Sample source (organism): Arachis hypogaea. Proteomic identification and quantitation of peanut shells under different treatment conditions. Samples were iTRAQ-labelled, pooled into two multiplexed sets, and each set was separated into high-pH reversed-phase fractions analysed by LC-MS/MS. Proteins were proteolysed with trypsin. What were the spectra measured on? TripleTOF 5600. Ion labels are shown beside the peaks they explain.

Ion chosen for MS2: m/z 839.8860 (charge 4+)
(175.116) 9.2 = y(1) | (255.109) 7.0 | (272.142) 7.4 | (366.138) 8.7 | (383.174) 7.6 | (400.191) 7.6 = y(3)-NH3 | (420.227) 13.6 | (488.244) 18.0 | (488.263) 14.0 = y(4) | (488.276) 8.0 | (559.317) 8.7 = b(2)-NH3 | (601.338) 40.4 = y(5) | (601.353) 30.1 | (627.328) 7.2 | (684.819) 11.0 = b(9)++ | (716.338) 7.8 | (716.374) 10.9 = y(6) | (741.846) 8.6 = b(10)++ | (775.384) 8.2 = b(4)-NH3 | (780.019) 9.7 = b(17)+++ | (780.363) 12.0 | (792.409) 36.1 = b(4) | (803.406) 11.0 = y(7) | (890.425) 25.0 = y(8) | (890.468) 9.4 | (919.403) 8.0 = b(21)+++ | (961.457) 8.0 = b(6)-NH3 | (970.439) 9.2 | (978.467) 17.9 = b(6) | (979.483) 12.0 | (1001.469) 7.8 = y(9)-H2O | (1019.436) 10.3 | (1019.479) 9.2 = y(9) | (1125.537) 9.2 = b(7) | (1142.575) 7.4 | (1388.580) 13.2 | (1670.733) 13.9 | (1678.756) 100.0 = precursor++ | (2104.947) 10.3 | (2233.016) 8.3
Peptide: [iTRAQ8plex]-DRTDGEFQDNNLRENNDESSDIAQNR (prob. 0.90)
Modified residues: an iTRAQ 8-plex tag on the N-terminus | Calculated monoisotopic mass: 3355.5204 Da | Protein's organism: Arachis hypogaea | Observed mass: 3355.515 Da | Residues the ladder does not order: D1-D4, G5-E6, Q8-D9, N11-D17, A23-N25